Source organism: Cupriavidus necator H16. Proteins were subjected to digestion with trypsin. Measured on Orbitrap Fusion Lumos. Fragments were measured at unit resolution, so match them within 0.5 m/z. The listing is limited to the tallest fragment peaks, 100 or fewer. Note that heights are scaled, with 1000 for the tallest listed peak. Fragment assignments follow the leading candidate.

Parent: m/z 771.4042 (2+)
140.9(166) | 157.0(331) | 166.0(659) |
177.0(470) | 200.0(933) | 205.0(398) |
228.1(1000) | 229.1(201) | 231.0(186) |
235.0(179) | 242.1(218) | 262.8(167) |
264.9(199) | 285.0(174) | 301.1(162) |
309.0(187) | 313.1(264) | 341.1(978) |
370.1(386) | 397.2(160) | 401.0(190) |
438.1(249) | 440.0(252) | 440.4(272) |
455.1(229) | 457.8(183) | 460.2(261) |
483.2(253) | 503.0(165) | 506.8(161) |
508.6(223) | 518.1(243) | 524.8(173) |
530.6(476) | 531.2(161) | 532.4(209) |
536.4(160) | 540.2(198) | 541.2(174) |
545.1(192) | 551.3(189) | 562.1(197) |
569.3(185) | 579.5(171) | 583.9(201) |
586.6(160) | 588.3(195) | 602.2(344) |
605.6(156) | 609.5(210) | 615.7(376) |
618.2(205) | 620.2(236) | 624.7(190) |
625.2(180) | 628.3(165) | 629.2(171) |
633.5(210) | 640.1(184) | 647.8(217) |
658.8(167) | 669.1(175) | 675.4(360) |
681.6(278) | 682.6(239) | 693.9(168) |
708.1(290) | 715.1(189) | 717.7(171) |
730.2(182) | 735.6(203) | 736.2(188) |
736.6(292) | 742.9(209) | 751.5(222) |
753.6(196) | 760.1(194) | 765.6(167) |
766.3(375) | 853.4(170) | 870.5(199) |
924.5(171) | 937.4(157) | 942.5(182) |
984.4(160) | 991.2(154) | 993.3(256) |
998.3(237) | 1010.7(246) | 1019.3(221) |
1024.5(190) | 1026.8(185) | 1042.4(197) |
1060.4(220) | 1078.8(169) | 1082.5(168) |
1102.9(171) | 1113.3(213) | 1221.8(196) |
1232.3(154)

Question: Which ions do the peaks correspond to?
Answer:
166.0: y1
200.0: a2
228.1: b2
313.1: y2
341.1: b3
370.1: y3
483.2: y4

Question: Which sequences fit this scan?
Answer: NLLVSYSPNALGFF (prob. 99%)

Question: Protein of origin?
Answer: Acetaldehyde dehydrogenase 2 (acoD, P46368), residues 493 to 506.